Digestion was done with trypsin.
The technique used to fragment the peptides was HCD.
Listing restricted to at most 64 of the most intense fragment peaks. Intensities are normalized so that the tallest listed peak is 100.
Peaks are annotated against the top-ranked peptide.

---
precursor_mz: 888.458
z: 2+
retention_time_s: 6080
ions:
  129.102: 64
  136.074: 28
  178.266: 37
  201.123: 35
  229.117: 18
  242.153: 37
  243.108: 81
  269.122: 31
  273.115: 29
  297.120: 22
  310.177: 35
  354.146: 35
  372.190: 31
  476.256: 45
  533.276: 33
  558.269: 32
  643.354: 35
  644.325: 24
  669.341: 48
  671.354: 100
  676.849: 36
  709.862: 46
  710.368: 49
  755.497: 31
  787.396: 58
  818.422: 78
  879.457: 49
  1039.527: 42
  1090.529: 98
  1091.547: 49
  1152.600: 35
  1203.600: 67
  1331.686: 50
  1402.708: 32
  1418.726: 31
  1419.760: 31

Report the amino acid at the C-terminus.
L/I, leucine or isoleucine.

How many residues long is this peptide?
Residue count: 16.

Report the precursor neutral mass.
That works out to 1774.901 Da: (m/z − 1.00728) × 2.

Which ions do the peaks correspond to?
b3 +KQD at 372.190; b4 +W at 558.269; b5 +I at 671.354; b6 +F at 818.422; b9 +SGQ at 1090.529; b11 +LQ at 1331.686; b12 +A at 1402.708; b14 2+ +NG at 787.396; y3-H2O at 242.153; a5 at 643.354; precursor-H2O 2+ at 879.457; internal ANG at 243.108

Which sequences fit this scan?
KQDWIFSGQLQANGAL
Certainty: confident, 99%